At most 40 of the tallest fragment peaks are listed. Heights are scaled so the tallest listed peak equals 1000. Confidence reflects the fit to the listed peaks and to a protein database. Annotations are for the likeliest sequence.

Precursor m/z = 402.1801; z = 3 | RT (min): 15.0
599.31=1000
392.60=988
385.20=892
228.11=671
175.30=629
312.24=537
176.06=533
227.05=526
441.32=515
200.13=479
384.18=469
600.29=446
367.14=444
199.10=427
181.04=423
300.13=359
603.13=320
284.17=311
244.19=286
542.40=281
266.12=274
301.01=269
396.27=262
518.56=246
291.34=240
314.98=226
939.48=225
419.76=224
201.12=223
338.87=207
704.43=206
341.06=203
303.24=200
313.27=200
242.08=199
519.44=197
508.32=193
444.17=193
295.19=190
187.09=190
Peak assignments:
284.17 → y2 +HK
444.17 → y3 +C(+57.02)
227.05 → y5^3 +FS
419.76 → y6^2 +C(+57.02)
939.48 → y7 +T
518.56 → y8^2 +P
367.14 → b4
396.27 → prec-18^3
Candidate: PAPTC(+57.02)FSC(+57.02)HK
Posterior probability: 90%
PTMs: carbamidomethylation on C5 and carbamidomethylation on C8; Molecular formula: C51H77N15O15S2; Precursor error: +1.6 ppm; Share of listed intensity explained: 16%; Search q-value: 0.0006; Source protein: Cytoplasmic tRNA 2-thiolation protein 1 (Ctu1, Q99J10); Residues: 2-11; Protein's organism: Mus musculus; Measured neutral mass: 1203.518 Da

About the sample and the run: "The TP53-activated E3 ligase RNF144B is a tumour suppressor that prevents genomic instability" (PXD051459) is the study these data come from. Derived from Mus musculus. The study asks which proteins the TP53 target E3 ubiquitin ligase RNF144B controls during suppression of transformation. Oncogene-expressing (E1A and HRas G12V) mouse embryonic fibroblasts carrying a control shRNA against Renilla luciferase or an shRNA against Rnf144b were compared by label-free steady-state proteomics in three biological replicates each. The sample: material: oncogene-expressing (E1A, HRas G12V) mouse embryonic fibroblasts; genotype: control shRNA (Renilla); medium: DMEM with 10% FBS. The sample was digested using trypsin. Recorded with HCD fragmentation (instrument: Orbitrap Eclipse). Fragment tolerance: 0.5 m/z.